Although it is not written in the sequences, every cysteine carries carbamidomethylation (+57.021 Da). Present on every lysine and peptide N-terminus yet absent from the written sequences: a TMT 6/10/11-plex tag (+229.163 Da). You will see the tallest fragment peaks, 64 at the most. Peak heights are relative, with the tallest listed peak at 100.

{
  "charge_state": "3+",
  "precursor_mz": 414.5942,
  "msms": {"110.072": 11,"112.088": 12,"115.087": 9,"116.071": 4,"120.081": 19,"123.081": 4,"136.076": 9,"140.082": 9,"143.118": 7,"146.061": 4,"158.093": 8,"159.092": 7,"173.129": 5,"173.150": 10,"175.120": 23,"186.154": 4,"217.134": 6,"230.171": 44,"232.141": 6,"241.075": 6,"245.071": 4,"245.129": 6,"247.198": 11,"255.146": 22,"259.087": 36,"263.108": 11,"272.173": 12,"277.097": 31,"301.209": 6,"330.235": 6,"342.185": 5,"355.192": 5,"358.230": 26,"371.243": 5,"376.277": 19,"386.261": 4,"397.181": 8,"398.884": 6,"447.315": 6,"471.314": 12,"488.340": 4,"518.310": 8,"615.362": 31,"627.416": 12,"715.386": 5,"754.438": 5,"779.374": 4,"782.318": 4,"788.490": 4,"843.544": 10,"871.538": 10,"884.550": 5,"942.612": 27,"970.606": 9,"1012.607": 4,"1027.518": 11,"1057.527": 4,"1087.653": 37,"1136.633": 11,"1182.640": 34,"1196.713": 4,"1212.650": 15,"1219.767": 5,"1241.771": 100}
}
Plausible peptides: {"QIRPFVPR": "very high, 99%"}
Error: +0.0 ppm
Intensity explained: 50%
Bond coverage: 7 of 7
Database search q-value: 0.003
Protein match: Pyruvate dehydrogenase E1 component (pdhA, Q59097)
Protein positions: 820-827
Species: Cupriavidus necator
Order not shown by the fragments: none
Fragment annotation: 175.120 y1 +R, 272.173 y2 +P, 371.243 y3 +V, 518.310 y4 +F, 615.362 y5 +P, 884.550 y7 +IR, 358.230 b1 +Q, 471.314 b2 +I, 627.416 b3 +R, 871.538 b5 +PF, 970.606 b6 +V, 158.093 y1-NH3, 255.146 y2-NH3, 754.438 y6-NH3, 330.235 a1, 843.544 a5, 942.612 a6, 1241.771 prec, 112.088 Imm-R-NH3, 120.081 Imm-F, 230.171 tag ion

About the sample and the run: Organism of origin: Cupriavidus necator H16. Proteolysis: trypsin. Tandem mass spectra were obtained on Q Exactive. Peaks come from MaxQuant's processed lists, in which most multiply charged fragments are given as 1+.